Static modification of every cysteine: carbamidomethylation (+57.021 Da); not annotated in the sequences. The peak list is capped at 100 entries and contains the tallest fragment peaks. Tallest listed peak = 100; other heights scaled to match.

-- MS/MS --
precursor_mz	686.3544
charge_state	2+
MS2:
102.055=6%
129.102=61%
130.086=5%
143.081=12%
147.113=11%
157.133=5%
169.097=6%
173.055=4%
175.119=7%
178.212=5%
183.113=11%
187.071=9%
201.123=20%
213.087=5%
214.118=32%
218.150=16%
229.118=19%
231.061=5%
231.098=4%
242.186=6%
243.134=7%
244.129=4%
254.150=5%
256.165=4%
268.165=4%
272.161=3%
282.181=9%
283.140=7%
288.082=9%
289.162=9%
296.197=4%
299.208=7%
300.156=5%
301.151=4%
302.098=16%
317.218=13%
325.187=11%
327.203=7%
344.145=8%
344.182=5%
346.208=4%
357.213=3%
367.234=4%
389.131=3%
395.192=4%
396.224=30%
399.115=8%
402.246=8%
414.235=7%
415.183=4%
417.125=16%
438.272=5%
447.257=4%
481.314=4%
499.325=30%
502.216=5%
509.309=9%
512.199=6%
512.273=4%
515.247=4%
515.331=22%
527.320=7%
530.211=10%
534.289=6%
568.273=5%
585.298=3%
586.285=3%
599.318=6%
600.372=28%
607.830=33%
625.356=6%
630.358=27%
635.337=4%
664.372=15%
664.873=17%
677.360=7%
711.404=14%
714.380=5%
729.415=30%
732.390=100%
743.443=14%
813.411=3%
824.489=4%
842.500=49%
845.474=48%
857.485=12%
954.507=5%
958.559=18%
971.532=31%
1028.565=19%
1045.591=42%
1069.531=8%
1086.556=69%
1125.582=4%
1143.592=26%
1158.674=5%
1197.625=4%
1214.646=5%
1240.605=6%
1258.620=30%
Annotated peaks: 129.102: y1-H2O; 130.086: y1-NH3; 147.113: y1; 201.123: a2; 229.118: b2; 327.203: internal VNL; 344.145: b3; 586.285: b5-H2O; 677.360: p-H2O++; 714.380: b6-H2O; 732.390: b6; 1028.565: y8; 1045.591: y9-H3PO4; 1125.582: y9-H2O; 1143.592: y9; 1240.605: y10-H2O; 1258.620: y10
Candidates:
1) IN[Deamidated]N[Deamidated]LFKVNLS[Phospho]K (highly likely)
Chemical formula: C59H99N14O21P | Calculated mass: 1370.6847 Da

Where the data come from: In terms of species, the sample is from Borreliella burgdorferi. Proteome resource for common Borrelia burgdorferi isolates, built from total proteome, secretome and membrane proteome datasets of laboratory and infective isolates grown under different conditions. These runs cover B31 in stationary phase, surface-biotinylated membrane proteome of B31-5A4, and a high pH fractionated total proteome of B31-5A4. The sample: run type: fraction series; strain: B31-5A4; extract: total proteome, high pH reversed-phase fractionation; fraction: fraction 13.